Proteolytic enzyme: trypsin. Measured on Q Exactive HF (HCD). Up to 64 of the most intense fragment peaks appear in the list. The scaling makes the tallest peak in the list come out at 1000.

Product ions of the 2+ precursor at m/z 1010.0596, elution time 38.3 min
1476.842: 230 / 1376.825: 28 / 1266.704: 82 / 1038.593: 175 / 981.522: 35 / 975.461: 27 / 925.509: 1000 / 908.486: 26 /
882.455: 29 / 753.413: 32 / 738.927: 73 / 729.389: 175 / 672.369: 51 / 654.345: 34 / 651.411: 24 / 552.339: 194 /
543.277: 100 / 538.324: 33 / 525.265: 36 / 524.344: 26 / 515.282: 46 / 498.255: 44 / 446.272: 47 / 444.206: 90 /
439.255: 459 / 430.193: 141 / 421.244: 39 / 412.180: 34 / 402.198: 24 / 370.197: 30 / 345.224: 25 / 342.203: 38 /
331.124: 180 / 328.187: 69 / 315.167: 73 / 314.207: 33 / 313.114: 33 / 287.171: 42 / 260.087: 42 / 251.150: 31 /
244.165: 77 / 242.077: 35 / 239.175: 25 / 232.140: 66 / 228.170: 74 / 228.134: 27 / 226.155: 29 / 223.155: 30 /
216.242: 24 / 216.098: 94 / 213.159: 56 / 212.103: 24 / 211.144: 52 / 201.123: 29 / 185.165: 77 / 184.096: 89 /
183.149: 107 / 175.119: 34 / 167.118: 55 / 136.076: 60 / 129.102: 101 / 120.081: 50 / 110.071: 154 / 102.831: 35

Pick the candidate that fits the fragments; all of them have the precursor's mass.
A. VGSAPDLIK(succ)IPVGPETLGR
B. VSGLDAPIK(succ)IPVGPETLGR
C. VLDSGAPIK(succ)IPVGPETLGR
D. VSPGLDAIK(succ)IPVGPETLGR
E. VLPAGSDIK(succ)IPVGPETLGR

Answer: C (VLDSGAPIK(succ)IPVGPETLGR). Matched b and y ions by option: 12 for A, 14 for B, 16 for C, 11 for D and 12 for E.

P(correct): 0.99
Fragment matches:
y_1: 175.119
y_2: 232.140
y_3: 345.224
y_4: 446.272
y_6: 672.369
y_7: 729.389
y_9: 925.509
y_10: 1038.593
y_11: 1266.704
y_13: 1476.842
y_13++: 738.927
b_2: 213.159
b_3: 328.187
b_6: 543.277
b_8: 753.413
b_9: 981.522
y_9-NH3: 908.486
b_6-H2O: 525.265
a_2: 185.165
a_6: 515.282
int. PI-CO: 183.149
int. PI: 211.144
int. SGA: 216.098
int. DSG-H2O: 242.077
int. DSG: 260.087
int. IK(succ)-CO: 314.207
int. DSGA: 331.124
int. IK(succ): 342.203
int. PIK(succ): 439.255
int. PETLG: 498.255
int. K(succ)IPV: 538.324
int. PIK(succ)I: 552.339